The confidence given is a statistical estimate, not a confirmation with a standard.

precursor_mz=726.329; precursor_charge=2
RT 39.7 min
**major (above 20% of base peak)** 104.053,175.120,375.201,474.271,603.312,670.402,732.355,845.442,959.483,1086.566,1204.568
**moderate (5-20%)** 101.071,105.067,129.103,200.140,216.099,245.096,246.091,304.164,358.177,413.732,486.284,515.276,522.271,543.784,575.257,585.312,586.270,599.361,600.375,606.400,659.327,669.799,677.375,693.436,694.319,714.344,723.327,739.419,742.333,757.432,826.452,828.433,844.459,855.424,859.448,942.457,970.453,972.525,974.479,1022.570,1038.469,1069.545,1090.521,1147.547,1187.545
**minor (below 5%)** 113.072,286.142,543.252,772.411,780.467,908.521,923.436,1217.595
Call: LGDQDSIHYM(ox)TR (0.75)
Identified fragments: 104.053 [immonium M] | 175.120 [y1] | 101.071 [immonium Q] | 723.327 [y5] | 659.327 [y5-CH4SO] | 586.270 [y4] | 859.448 [y7-CH4SO] | 522.271 [y4-CH4SO] | 974.479 [y8-CH4SO] | 1038.469 [y8] | 575.257 [y9-NH3^2] | 669.799 [y11^2] | 923.436 [y7] | 772.411 [y6-CH4SO] | 286.142 [b3]

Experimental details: The specimen is from Saccharomyces cerevisiae. Conditions of this sample: material: mitochondria; genotype: wild type; method: Orbitrap Exploris 480, DDA positive mode. Proteolytic enzyme: trypsin. Which fragmentation method? HCD.